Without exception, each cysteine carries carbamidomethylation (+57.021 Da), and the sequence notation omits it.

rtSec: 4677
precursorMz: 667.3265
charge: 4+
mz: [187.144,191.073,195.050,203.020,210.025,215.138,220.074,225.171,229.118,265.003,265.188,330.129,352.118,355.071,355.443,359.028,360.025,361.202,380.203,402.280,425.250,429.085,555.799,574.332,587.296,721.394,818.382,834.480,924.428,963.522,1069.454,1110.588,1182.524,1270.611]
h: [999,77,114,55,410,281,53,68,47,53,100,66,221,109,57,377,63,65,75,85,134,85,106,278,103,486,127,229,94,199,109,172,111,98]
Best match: TIVDDFKDYADLCFELFGDRVK - 0.90
Modifications: only the fixed ones | Precursor error: +1.3 ppm | Share of listed intensity explained: 56% | Cleavages seen: 9 of 21 | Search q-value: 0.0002 | Measured neutral mass: 2665.277 Da | Stretches of unproven order: T1-I2, V3-K7, D8-L12, G18-D19, R20-K22
Ions assigned: 187.144 [a2]; 215.138 [b2]; 229.118 [internal-DL]; 330.129 [internal-VDD]; 361.202 [y6++]; 402.280 [y3]; 555.799 [y9++]; 574.332 [y5]; 721.394 [y6]; 834.480 [y7]; 924.428 [y15++]; 963.522 [y8]; 1110.588 [y9]; 1270.611 [y10]

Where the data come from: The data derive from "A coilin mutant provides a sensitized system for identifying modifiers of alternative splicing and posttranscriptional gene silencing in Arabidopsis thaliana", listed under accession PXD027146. This one is from Arabidopsis thaliana. Immunoprecipitation-mass spectrometry was used to find proteins that interact with coilin in Arabidopsis. Transgenic seedlings expressing epitope-tagged coilin (coilin-FLAG, FLAG-coilin or coilin-mRed) were used as bait, with anti-FLAG or RFP-trap pull-downs. 2-week-old seedlings ground in liquid nitrogen, extracted in SPII+ buffer, anti-FLAG M2 or RFP-trap magnetic bead IP; digested peptides run on an Ultimate 3000 nanoLC with a 90 min gradient on a Q Exactive; Proteome Discoverer search against Araport11. Recorded for this sample: strain: Col-0; material: seedlings; time: 2 weeks old. The digestion used trypsin. MS/MS on Q Exactive, fragmentation by HCD.